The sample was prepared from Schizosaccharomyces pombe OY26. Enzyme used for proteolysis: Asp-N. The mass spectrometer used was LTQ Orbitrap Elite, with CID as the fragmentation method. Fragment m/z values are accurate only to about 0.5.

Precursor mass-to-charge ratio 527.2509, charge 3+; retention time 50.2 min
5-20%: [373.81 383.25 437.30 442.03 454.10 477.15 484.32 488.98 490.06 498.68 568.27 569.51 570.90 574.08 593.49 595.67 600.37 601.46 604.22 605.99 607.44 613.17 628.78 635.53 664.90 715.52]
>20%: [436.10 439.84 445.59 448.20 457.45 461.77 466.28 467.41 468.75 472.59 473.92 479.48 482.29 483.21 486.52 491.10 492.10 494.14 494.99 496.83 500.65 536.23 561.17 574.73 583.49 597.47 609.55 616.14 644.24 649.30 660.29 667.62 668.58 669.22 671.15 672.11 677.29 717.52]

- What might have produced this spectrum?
  DQSRLDSELKNM(ox)Q
Assignment confidence: 99%

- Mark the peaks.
  536.23 = y4 | 649.30 = y5 | 669.22 = y11++ | 600.37 = b5 | 466.28 = b8++ | 717.52 = b12++

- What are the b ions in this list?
  b5, b8 and b12.

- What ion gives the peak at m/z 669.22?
  You are looking at y11++ at m/z 669.22, which corresponds to the last 11 residues (SRLDSELKNMQ), charge 2+.

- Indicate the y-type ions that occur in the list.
  y4, y5 and y11.

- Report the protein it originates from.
  Keratin, type II cytoskeletal 1 (KRT1, P04264, Homo sapiens), residues 248 to 260.